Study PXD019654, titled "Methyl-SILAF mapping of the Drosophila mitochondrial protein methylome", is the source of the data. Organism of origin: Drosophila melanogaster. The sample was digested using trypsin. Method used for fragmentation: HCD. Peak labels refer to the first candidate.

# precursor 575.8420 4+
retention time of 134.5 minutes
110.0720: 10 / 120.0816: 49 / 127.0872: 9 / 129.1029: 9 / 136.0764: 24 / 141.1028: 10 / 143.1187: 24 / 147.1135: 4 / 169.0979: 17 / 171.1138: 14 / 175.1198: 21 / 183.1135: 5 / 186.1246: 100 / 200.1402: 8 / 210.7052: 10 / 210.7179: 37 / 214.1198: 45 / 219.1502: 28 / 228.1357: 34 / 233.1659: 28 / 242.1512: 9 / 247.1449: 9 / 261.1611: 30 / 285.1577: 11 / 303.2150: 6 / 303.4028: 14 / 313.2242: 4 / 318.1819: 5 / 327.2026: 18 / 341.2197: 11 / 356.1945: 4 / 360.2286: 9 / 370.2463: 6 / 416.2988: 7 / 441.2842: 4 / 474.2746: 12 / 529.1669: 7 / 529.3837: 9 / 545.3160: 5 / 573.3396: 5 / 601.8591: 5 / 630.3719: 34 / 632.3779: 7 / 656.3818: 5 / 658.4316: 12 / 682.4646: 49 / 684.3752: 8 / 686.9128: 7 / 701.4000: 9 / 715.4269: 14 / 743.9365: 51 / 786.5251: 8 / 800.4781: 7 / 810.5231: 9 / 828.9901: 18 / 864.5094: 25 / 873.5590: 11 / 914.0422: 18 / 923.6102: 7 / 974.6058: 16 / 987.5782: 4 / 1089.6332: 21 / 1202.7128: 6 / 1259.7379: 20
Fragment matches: 120.0816 -> Imm-F; 143.1187 -> internal-VA-CO; 171.1138 -> internal-VA; 175.1198 -> y1; 186.1246 -> a2; 200.1402 -> y3-NH3 2+; 214.1198 -> b2; 219.1502 -> internal-FV-CO; 233.1659 -> internal-IF-CO; 242.1512 -> internal-AGL; 247.1449 -> internal-FV; 261.1611 -> internal-IF; 285.1577 -> internal-GLGG; 303.2150 -> y2; 318.1819 -> internal-FVA; 327.2026 -> b3; 360.2286 -> internal-VIF; 416.2988 -> y3; 474.2746 -> b4; 529.3837 -> y4; 545.3160 -> y9 2+; 573.3396 -> b5; 601.8591 -> y10 2+; 630.3719 -> y11 2+; 658.4316 -> y5; 684.3752 -> b7-NH3; 686.9128 -> y12 2+; 701.4000 -> b7; 715.4269 -> y13 2+; 743.9365 -> y14 2+; 786.5251 -> y6; 800.4781 -> y15 2+; 828.9901 -> y16 2+; 864.5094 -> y17 2+; 873.5590 -> y7; 914.0422 -> y18 2+; 974.6058 -> y8; 987.5782 -> y19 2+; 1089.6332 -> y9; 1202.7128 -> y10; 1259.7379 -> y11
Suggested sequence: NVIFVAGLGGIGLDTSKELLKR [99%]
Calculated mass: 2299.3264 Da
Mass error: +5.4 ppm
Intensity explained: 72%
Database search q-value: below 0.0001
Measured neutral mass: 2299.339 Da
Stretches of unproven order: N1-V2
Likely also present: LNLQPLALLR, charge 2, m/z 575.87; its peaks: 228.1357 -> b2; 341.2197 -> b3; 682.4646 -> y6; 810.5231 -> y7; 923.6102 -> y8